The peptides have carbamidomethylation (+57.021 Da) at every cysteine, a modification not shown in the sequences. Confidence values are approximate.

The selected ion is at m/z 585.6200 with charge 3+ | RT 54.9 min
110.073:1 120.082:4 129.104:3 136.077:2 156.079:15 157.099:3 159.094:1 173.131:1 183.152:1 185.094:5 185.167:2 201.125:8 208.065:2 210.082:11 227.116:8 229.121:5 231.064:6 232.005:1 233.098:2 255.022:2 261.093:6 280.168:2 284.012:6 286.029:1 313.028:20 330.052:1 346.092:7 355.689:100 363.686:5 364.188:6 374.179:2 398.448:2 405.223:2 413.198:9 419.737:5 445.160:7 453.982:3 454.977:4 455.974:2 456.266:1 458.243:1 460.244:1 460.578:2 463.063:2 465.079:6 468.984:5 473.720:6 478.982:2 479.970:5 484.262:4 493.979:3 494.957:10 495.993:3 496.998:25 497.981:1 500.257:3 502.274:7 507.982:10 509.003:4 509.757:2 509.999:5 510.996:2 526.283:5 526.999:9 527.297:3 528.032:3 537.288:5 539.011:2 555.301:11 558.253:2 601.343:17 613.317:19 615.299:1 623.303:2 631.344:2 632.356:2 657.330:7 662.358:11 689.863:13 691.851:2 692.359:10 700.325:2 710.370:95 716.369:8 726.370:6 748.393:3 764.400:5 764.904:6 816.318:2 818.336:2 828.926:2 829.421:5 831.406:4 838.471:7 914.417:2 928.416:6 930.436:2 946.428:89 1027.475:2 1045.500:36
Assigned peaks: {"imm(H)": 110.073, "y1": 156.079, "int(PS-CO)": 157.099, "imm(W)": 159.094, "int(SL-CO)": 173.131, "int(PS)": 185.094, "int(SL)": 201.125, "y2": 227.116, "int(DD)": 231.064, "int(ME-CO)": 233.098, "int(ME)": 261.093, "int(DDD)": 346.092, "y6++": 355.689, "int(MEI)": 374.179, "y7++": 405.223, "y3": 413.198, "int(VDDD)": 445.160, "int(SLWA)": 458.243, "b8++": 473.720, "b4-H2O": 484.262, "b4": 502.274, "y4": 526.283, "int(PSLWA)": 555.301, "b5": 601.343, "y5": 613.317, "b11++": 615.299, "y6-H2O": 692.359, "y6": 710.370, "b6": 716.369, "b7": 831.406, "b8-H2O": 928.416, "b8": 946.428, "b9": 1045.500}
Proposed peptide: KMEIVDDDVPSLWAH, probability 99%
Chemical formula: C78H119N19O25S | Theoretical neutral mass: 1753.8345 Da | Precursor mass error: +2.1 ppm | Bonds covered: 11 of 14 | Protein match: Beta-crystallin B3 (CRYBB3, P26998) | Location: 128-142 | Protein's organism: Homo sapiens | Observed mass: 1753.838 Da | Order taken from the database: K1-I4

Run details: The sample under study is from Homo sapiens. Fragmentation used: HCD.